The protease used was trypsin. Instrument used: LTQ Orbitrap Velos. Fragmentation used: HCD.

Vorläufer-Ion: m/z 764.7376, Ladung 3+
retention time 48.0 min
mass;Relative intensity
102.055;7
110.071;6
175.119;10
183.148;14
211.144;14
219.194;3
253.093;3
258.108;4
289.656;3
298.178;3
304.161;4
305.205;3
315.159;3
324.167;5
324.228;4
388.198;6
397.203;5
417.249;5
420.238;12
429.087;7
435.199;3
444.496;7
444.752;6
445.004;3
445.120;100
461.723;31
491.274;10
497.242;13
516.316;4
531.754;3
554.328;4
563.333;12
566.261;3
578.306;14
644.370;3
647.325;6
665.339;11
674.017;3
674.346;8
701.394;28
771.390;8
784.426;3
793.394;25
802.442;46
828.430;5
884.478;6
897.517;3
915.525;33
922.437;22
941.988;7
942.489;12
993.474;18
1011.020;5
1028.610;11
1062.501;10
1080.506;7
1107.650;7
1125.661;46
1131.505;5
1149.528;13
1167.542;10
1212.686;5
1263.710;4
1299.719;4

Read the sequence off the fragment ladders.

The neutral mass of the precursor (m/z 764.7376, 3+) is 2291.191 Da.

y series, read from the C-terminus, starting from water plus a proton (19.018):
y1 175.119: +156.101 = R
y2 304.161: +129.042 = E
y3 417.249: +113.088 = L/I
y4 516.316: +99.067 = V
y5 644.370: +128.054 = Q
y6 701.394: +57.024 = G
y7 802.442: +101.048 = T
y8 915.525: +113.083 = L/I
y9 1028.610: +113.085 = L/I
y10 1125.661: +97.051 = P
y11 1212.686: +87.025 = S
y12 1299.719: +87.033 = S
MH+ minus the last y ion: 992.48 = a gap that this step does not resolve

b series, N-terminal end first, starting from the mass of a proton (1.007):
b1 420.238: +419.231 = D with the terminal +304.21
b2 491.274: +71.036 = A
b3 578.306: +87.032 = S
b4 665.339: +87.033 = S
b5 793.394: +128.055 = Q
b6 922.437: +129.043 = E
b7 993.474: +71.037 = A
b8 1080.506: +87.032 = S
b9 1167.542: +87.036 = S

Sequence matched: (+304.21)-DASSQEASSPLLTGQVLER (theoretical mass 2291.191 Da). The masses do not tell L from I, so that choice is not read from the ladders.

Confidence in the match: confident, 99%
Explained peaks: y(1) +R 175.119, y(2) +E 304.161, y(3) +L 417.249, y(4) +V 516.316, y(5) +Q 644.370, y(6) +G 701.394, y(7) +T 802.442, y(8) +L 915.525, y(9) +L 1028.610, y(10) +P 1125.661, y(10)^2 563.333, y(11) +S 1212.686, y(12) +S 1299.719, b(1) +(+304.21)-D 420.238, b(2) +A 491.274, b(3) +S 578.306, b(4) +S 665.339, b(5) +Q 793.394, b(6) +E 922.437, b(7) +A 993.474, b(8) +S 1080.506, b(9) +S 1167.542, y(7)-H2O 784.426, y(8)-H2O 897.517, y(10)-H2O 1107.650, y(10)-H2O^2 554.328, b(4)-H2O 647.325, b(8)-H2O 1062.501, b(9)-H2O 1149.528, int PL-CO 183.148, int PL 211.144, int QE 258.108, int SPL 298.178, int PLL 324.228, immonium E 102.055